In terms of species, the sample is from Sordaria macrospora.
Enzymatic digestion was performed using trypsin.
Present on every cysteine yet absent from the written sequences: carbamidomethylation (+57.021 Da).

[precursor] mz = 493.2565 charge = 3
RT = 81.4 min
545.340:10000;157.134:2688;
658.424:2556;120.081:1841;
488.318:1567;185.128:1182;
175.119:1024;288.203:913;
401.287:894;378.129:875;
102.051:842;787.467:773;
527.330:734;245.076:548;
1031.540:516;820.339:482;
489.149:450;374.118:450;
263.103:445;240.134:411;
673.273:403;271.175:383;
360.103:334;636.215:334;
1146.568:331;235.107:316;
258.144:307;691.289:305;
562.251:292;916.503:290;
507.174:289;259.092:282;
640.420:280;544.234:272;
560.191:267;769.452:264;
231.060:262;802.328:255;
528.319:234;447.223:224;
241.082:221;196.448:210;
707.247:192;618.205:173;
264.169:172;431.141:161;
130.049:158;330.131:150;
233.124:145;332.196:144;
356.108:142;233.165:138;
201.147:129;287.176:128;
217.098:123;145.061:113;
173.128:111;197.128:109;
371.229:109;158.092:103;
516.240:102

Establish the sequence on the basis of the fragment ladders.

A precursor at m/z 493.2565 with charge 3+ means a neutral mass of 1476.748 Da.

y-ion series, C-terminus onward, starting at 19.018 (water plus a proton):
y1 175.119: +156.101 = R
y2 288.203: +113.084 = L/I
y3 401.287: +113.084 = L/I
y4 488.318: +87.031 = S
y5 545.340: +57.022 = G
y6 658.424: +113.084 = L/I
y7 787.467: +129.043 = E
y8 916.503: +129.036 = E
y9 1031.540: +115.037 = D
y10 1146.568: +115.028 = D
Subtract the last y ion from the whole peptide (MH+): 331.19 = a gap that this step does not resolve

The b ladder begins at 1.007 (a proton) and is read from the N-terminus:
b2 185.128: +184.121 = a mass that would fit A + L/I
b3 332.196: +147.068 = F
b4 447.223: +115.027 = D
b5 562.251: +115.028 = D
b6 691.289: +129.038 = E
b7 820.339: +129.050 = E

Reading, N- to C-terminus: <gap 184.121>FDDEELGSLLR (unresolved stretches are given as masses). Leu and Ile weigh the same, so both are written L.

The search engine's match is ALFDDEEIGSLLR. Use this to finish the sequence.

184.121 = AL (calculated 184.121)
The whole peptide comes to 1476.746 Da, against 1476.748 measured.

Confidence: high, 99%
Assigned peaks: y(5)+ 545.340; a(2)+ 157.134; y(6)+ 658.424; Imm-F 120.081; y(4)+ 488.318; b(2)+ 185.128; y(1)+ 175.119; y(2)+ 288.203; y(3)+ 401.287; internal-FDD 378.129; y(7)+ 787.467; y(5)-H2O+ 527.330; internal-DE 245.076; y(9)+ 1031.540; b(7)+ 820.339; internal-DDEE 489.149; internal-DEE 374.118; internal-FD 263.103; internal-IGS-H2O 240.134; y(2)-NH3+ 271.175; internal-DDE 360.103; y(10)+ 1146.568; internal-FD-CO 235.107; internal-IGS 258.144; b(6)+ 691.289; b(5)+ 562.251; y(8)+ 916.503; internal-FDDE 507.174; internal-EE 259.092; b(5)-H2O+ 544.234; y(7)-H2O+ 769.452; internal-DD 231.060; b(7)-H2O+ 802.328; y(5)-NH3+ 528.319; b(4)+ 447.223; internal-EE-H2O 241.082; y(5)-H2O++ 264.169; b(3)+ 332.196; internal-DEE-H2O 356.108; y(3)++ 201.147; internal-GS 145.061; internal-IGSL 371.229; y(1)-NH3+ 158.092